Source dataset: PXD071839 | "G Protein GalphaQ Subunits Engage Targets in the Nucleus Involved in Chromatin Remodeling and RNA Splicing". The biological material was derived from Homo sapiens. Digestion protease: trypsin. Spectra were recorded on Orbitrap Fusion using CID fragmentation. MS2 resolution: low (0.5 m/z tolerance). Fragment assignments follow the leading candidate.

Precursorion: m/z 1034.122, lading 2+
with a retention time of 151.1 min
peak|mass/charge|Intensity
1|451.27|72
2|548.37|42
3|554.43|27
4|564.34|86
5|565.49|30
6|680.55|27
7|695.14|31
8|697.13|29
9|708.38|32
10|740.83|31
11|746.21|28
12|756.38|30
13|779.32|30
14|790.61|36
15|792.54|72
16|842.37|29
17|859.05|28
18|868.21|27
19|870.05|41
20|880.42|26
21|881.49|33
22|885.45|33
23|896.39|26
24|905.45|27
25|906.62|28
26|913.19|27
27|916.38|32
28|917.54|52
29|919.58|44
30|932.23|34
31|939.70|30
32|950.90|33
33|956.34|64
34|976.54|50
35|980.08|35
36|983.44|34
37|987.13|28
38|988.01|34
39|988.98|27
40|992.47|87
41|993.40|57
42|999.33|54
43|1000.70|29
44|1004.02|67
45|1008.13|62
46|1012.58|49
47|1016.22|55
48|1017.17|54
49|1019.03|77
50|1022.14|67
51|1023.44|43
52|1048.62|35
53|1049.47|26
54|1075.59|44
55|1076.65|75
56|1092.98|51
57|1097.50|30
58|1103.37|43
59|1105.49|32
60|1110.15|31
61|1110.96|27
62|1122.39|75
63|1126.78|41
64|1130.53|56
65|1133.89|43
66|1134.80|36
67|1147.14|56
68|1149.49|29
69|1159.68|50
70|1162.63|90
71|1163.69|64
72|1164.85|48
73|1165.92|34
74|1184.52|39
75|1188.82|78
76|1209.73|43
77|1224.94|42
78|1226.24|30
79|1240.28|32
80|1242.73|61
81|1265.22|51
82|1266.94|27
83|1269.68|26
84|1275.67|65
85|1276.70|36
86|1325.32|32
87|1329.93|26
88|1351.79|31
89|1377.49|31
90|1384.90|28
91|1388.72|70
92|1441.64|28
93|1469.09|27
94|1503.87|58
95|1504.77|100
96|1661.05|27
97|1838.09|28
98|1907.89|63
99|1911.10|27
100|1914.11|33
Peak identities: 451.27: y1, 564.34: y2, 565.49: y2 13C, 792.54: y4, 905.45: y5, 992.47: b6, 993.40: b6 13C, 1000.70: y6-H2O, 1075.59: y7, 1162.63: b8, 1163.69: b8 13C, 1188.82: y8, 1275.67: b9, 1276.70: b9 13C, 1388.72: b10, 1503.87: b11
Putative peptide: [TMTpro]-TEC[Carbamidomethyl]ALLGLLLDLK[TMTpro]
Confidence in the match: near certain
Molecular formula: C81[13C]14H165N17[15N]4O26S | Theoretical neutral mass: 2066.2306 Da | Share of listed intensity explained: 23% | Cleavages seen: 7 of 12 | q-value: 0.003 | Neutral mass: 2066.229 Da | Order taken from the database: T1-L5, G7-L8